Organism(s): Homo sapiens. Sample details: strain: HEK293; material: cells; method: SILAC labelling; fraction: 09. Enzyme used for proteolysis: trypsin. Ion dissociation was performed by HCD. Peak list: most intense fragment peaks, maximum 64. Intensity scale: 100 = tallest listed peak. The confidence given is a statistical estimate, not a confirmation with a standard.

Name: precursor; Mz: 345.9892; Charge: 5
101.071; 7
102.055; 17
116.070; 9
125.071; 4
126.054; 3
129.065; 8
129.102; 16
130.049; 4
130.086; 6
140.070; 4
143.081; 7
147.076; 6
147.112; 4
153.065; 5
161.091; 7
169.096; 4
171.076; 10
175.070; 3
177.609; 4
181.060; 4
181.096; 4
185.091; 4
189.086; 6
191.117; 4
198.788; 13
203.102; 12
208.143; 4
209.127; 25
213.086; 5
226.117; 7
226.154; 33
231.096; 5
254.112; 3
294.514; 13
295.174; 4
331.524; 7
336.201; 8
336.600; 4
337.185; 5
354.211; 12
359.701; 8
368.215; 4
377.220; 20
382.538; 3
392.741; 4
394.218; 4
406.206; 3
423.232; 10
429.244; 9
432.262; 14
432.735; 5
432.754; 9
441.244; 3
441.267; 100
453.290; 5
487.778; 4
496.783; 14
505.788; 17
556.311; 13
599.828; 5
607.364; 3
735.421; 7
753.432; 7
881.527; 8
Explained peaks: 147.112 -> y(1) | 429.244 -> y(4) | 392.741 -> y(7)++ | 881.527 -> y(8) | 441.267 -> y(8)++ | 294.514 -> y(8)+++ | 505.788 -> y(9)++ | 556.311 -> y(10)++ | 599.828 -> y(11)++ | 226.154 -> b(2) | 354.211 -> b(3) | 177.609 -> b(3)++ | 441.244 -> b(4) | 129.102 -> y(1)-H2O | 130.086 -> y(1)-NH3 | 432.754 -> y(8)-NH3++ | 496.783 -> y(9)-H2O++ | 208.143 -> b(2)-H2O | 209.127 -> b(2)-NH3 | 336.201 -> b(3)-H2O | 337.185 -> b(3)-NH3 | 169.096 -> b(3)-NH3++ | 423.232 -> b(4)-H2O | 147.076 -> internal SS-CO | 161.091 -> internal ST-CO | 171.076 -> internal ST-H2O | 175.070 -> internal SS | 189.086 -> internal ST | 203.102 -> internal TE-CO | 213.086 -> internal TE-H2O | 226.117 -> internal PQ | 231.096 -> internal TE | 453.290 -> internal PARK | 607.364 -> internal PARKPG | 101.071 -> imm. Q | 102.055 -> imm. E
Match: KPQSSSTEPARKPGQK (very high, 99%)
Mods: none | Explained intensity: 71% | Source protein: Hepatoma-derived growth factor-related protein 2 (HDGFL2, Q7Z4V5) | Location: 415-430 | Protein's organism: Homo sapiens | Order taken from the database: K1-P2, A10-K12, P13-Q15